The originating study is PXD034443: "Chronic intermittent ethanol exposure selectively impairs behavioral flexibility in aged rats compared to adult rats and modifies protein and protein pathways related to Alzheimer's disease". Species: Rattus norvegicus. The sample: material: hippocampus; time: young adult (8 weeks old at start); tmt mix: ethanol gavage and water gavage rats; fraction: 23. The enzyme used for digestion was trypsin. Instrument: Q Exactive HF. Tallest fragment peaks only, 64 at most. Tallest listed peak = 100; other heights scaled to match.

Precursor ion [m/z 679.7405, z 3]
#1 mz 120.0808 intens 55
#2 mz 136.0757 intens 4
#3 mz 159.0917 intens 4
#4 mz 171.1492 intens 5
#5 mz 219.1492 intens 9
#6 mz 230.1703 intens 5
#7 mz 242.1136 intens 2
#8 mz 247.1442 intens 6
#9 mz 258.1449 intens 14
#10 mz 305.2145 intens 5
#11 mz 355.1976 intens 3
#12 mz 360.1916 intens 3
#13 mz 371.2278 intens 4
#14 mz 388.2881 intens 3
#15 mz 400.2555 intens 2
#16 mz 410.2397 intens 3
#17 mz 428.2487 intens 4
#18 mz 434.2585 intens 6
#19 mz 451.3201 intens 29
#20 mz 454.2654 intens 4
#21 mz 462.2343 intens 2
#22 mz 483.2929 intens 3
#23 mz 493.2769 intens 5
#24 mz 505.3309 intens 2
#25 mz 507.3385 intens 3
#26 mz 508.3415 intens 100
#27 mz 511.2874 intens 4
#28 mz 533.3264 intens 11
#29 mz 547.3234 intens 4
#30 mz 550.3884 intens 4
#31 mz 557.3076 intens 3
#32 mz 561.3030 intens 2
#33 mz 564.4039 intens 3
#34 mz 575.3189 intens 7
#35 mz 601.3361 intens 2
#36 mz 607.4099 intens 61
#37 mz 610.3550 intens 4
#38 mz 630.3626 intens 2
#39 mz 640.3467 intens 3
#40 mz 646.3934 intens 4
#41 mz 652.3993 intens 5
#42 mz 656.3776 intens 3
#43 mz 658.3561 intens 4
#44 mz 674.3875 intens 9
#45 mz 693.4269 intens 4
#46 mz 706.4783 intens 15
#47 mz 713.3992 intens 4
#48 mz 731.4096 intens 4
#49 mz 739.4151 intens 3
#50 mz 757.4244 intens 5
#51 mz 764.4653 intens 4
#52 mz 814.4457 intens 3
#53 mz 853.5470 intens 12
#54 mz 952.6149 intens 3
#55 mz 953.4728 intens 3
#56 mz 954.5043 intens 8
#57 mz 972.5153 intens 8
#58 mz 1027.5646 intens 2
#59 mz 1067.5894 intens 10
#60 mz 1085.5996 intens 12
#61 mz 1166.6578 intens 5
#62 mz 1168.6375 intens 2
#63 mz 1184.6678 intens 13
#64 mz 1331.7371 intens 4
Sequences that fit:
1. SGLLGFVGPGSLVFVVGK[TMTpro]	very strong
Modifications: a TMTpro tag on K18 | Calculated mass: 2036.1995 Da | Precursor error: +0.1 ppm | Explained intensity: 79% | Bond coverage: 13 of 17 | Source protein: Disco-interacting protein 2 homolog B (Dip2b, A0ABK0M0J6) | Precursor neutral mass: 2036.200 Da
Annotation:
120.0808: imm(F)
219.1492: FV-CO internal
242.1136: PGS internal
247.1442: FV internal
258.1449: b3
305.2145: tag ion
355.1976: PGSL internal
371.2278: b4
400.2555: a5
410.2397: b5-H2O
428.2487: b5
451.3201: y1
454.2654: PGSLV internal
508.3415: y2
547.3234: a6
557.3076: b6-H2O
575.3189: b6
601.3361: PGSLVF internal
607.4099: y3
646.3934: a7
656.3776: b7-H2O
674.3875: b7
706.4783: y4
713.3992: b8-H2O
731.4096: b8
853.5470: y5
952.6149: y6
954.5043: b11-H2O
972.5153: b11
1067.5894: b12-H2O
1085.5996: b12
1166.6578: b13-H2O
1184.6678: b13
1331.7371: b14